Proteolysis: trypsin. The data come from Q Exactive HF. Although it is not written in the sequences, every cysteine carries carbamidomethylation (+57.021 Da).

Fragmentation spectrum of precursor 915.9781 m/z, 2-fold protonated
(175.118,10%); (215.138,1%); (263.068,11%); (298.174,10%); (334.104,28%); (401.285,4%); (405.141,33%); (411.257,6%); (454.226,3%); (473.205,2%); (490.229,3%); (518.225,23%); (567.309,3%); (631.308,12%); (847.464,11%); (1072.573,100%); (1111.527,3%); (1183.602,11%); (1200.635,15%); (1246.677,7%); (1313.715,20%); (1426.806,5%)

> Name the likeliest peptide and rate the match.
DM[Oxidation]AALLQPQPAYDIIR
Probability correct: 99%

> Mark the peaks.
1072.573 y9 | 405.141 b4 | 334.104 b3 | 518.225 b5 | 1313.715 y11 | 1200.635 y10 | 631.308 b6 | 263.068 b2 | 847.464 y7 | 1183.602 y10-NH3 | 175.118 y1 | 1426.806 y12 | 401.285 y3 | 567.309 b6-CH4SO | 490.229 a5 | 454.226 b5-CH4SO

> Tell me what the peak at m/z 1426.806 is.
That's y12 at m/z 1426.806, in other words the last 12 residues (LLQPQPAYDIIR), charge 1+.

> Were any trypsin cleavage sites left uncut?
None.